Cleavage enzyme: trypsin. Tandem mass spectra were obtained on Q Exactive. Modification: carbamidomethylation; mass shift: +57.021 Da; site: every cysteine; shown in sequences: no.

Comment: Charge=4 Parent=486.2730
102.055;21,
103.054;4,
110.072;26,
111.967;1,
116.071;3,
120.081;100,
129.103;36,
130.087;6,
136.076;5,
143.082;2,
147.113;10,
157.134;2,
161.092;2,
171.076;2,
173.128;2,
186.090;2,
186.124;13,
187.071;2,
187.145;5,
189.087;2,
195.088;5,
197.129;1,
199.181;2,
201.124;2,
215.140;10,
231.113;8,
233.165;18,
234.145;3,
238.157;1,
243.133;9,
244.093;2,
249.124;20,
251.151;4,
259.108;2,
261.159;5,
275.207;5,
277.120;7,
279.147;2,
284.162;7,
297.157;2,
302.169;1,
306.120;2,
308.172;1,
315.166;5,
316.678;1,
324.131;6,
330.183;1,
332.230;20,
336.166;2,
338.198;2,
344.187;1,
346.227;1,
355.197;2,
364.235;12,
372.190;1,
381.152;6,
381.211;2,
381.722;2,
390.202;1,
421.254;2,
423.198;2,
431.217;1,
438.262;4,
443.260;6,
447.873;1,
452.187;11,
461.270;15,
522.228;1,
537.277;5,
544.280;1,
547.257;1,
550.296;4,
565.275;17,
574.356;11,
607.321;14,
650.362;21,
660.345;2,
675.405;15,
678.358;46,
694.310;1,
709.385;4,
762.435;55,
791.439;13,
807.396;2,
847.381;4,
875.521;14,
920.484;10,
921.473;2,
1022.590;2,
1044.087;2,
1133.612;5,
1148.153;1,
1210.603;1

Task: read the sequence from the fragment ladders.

Precursor at m/z 486.2730 and 4+, hence neutral mass 1941.063 Da.

y ions read from the C-terminal end; the starting point is water plus a proton (19.018):
y1 147.113: +128.095 = K
y2 275.207: +128.094 = K
y3 332.230: +57.023 = G
y4 461.270: +129.040 = E
y5 574.356: +113.086 = L/I
y6 675.405: +101.049 = T
y7 762.435: +87.030 = S
y8 875.521: +113.086 = L/I
y9 1022.590: +147.069 = F
Going from the last y ion to the whole peptide (MH+): 919.48 = an unresolved gap

Here is the b series, read from the N-terminus and starting from a proton (1.007):
b? 364.235: +363.228 = an unresolved gap
b? 421.254: +57.019 = G
b? 550.296: +129.042 = E
b? 607.321: +57.025 = G
b? 678.358: +71.037 = A
b? 791.439: +113.081 = L/I
b? 920.484: +129.045 = E

So far the sequence reads <363.228>GEGALEFLSTLEGKK, with masses in place of the unread parts. L = Leu or Ile.

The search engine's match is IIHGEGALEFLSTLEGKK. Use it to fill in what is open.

363.228 = IIH (calculated 363.227)
The whole peptide comes to 1941.057 Da, against 1941.063 measured.

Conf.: 0.99
Peak labels:
- imm. E, 102.055
- imm. H, 110.072
- imm. F, 120.081
- y1-H2O+, 129.103
- y1-NH3+, 130.087
- y1+, 147.113
- internal-ST-CO, 161.092
- internal-ST-H2O, 171.076
- internal-LS-CO, 173.128
- internal-GK, 186.124
- internal-GE, 187.071
- internal-TL-CO, 187.145
- internal-ST, 189.087
- internal-HG, 195.088
- internal-TL-H2O, 197.129
- a2+, 199.181
- internal-LS, 201.124
- internal-TL, 215.140
- internal-FL-CO, 233.165
- internal-LE, 243.133
- internal-GEG, 244.093
- internal-EF-CO, 249.124
- internal-IH, 251.151
- internal-EF-H2O, 259.108
- internal-FL, 261.159
- y2+, 275.207
- internal-EF, 277.120
- internal-LST-H2O, 284.162
- internal-EGK-H2O, 297.157
- internal-LST, 302.169
- internal-HGE-H2O, 306.120
- internal-IHG, 308.172
- internal-EGK, 315.166
- internal-HGE, 324.131
- y3+, 332.230
- b3-H2O+, 346.227
- b3+, 364.235
- internal-LEF-H2O, 372.190
- internal-HGEG, 381.152
- y7++, 381.722
- internal-LEF, 390.202
- b4+, 421.254
- y8++, 438.262
- y4-H2O+, 443.260
- y4+, 461.270
- b5+, 550.296
- y5+, 574.356
- b6+, 607.321
- a7+, 650.362
- b7-H2O+, 660.345
- y6+, 675.405
- b7+, 678.358
- y7+, 762.435
- b8+, 791.439
- y8+, 875.521
- b9+, 920.484
- y9+, 1022.590
- y10-H2O+, 1133.612